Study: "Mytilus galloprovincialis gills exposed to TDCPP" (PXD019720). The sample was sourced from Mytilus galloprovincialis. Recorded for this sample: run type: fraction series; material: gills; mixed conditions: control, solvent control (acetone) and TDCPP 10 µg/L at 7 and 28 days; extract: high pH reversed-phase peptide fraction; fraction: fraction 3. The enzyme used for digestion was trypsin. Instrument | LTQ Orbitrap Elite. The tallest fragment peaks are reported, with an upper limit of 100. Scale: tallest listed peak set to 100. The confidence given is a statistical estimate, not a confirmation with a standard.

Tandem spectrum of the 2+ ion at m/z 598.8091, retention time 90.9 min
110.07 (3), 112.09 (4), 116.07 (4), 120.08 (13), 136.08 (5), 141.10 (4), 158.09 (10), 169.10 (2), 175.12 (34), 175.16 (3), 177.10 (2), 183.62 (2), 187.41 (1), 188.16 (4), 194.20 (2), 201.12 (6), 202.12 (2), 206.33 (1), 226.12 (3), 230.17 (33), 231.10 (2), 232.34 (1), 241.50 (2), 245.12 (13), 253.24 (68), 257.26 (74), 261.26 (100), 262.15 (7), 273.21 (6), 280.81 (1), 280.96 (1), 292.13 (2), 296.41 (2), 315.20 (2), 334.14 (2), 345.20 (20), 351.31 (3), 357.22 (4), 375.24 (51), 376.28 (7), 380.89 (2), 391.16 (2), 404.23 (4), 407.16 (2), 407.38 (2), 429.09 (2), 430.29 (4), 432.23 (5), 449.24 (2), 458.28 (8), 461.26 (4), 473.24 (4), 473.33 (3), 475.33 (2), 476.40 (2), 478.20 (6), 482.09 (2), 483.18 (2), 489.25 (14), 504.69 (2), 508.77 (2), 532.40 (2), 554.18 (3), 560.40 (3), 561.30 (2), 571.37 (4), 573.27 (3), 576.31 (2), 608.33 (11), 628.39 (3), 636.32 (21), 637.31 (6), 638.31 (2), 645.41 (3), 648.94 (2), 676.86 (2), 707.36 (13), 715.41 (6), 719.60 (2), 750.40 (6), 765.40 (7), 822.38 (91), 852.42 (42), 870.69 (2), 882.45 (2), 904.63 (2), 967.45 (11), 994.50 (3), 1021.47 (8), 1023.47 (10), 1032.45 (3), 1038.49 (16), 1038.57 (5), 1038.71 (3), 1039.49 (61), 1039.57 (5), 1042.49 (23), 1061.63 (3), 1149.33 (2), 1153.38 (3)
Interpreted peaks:
175.12 y1
262.15 y2
375.24 y3
561.30 y5
765.40 y7
852.42 y8
345.20 b1
432.23 b2
489.25 b3
636.32 b4
707.36 b5
822.38 b6
158.09 y1-NH3
245.12 y2-NH3
357.22 y3-H2O
473.24 y4-NH3
404.23 a2
461.26 a3
608.33 a4
292.13 internal-SGF
334.14 internal-FAD
391.16 internal-GFAD
112.09 immonium R-NH3
120.08 immonium F
230.17 intact tag
Suggested sequence: (+229.16)-DSGFADLSR
How sure: 0.99
Modifications: a TMT 6/10/11-plex tag on the N-terminus
Molecular formula: C48[13C]4H82N13[15N]O18
Monoisotopic mass: 1195.6036 Da
Precursor error: +0.0 ppm
Share of listed intensity explained: 42%
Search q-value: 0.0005
Protein match: Ig-like domain-containing protein (MGAL_10B015536, A0A8B6GLX4)
Residues: 512-520
Protein's organism: Mytilus galloprovincialis
Precursor neutral mass: 1195.604 Da